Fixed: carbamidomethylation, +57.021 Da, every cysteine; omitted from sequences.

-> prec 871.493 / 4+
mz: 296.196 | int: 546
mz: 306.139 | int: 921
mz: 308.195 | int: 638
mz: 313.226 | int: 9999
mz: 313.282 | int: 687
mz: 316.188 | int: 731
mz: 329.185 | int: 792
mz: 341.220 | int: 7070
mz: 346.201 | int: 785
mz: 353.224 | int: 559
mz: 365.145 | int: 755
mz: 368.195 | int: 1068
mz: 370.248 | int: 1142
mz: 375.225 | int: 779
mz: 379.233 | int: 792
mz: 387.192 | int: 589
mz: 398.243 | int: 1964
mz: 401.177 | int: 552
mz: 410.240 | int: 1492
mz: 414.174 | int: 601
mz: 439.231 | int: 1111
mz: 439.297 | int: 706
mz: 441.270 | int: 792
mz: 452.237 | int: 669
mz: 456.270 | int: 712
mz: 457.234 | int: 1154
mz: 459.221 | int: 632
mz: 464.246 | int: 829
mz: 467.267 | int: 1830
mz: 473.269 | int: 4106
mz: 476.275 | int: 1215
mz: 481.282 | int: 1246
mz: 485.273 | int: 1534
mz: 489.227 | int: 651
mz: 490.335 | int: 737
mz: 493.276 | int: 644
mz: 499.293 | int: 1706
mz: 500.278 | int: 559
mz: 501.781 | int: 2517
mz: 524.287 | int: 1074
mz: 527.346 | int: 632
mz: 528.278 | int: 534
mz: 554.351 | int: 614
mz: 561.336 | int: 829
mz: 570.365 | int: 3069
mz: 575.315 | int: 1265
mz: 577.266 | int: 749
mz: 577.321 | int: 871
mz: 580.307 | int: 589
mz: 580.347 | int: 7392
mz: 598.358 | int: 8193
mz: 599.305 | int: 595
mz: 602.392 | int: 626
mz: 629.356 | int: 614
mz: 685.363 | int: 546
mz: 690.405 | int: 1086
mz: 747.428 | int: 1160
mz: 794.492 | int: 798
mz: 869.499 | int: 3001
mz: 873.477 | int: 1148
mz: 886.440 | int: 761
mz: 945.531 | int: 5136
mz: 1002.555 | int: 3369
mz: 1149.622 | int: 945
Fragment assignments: y3 = 375.225; y4 = 476.275; y5 = 577.321; y6 = 690.405; y7 = 747.428; y9 = 945.531; y9(2+) = 473.269; y10 = 1002.555; y10(2+) = 501.781; y11 = 1149.622; y11(2+) = 575.315; b4 = 341.220; b5 = 398.243; b6 = 499.293; b7 = 598.358; b9 = 794.492; b6-H2O = 481.282; b7-H2O = 580.347; a4 = 313.226; a5 = 370.248; a7 = 570.365; internal VPV = 296.196; internal LTT = 316.188; internal GIGT = 329.185; internal VETG = 387.192
Top candidate: IGGIGTVPVGRVETGVIKPGM[+15.9949]VVTFGPTGLTTEVK
P(correct): 85%
Mods: oxidation on M21 | Molecular formula: C156H264N40O47S | Theoretical neutral mass: 3481.9218 Da | Intensity explained: 67% | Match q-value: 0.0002

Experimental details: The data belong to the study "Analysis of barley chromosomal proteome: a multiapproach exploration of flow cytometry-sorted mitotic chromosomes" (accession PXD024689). Sample species: Hordeum vulgare. Sample details: strain: Morex. Digestion was done with trypsin. The spectra were recorded on maXis.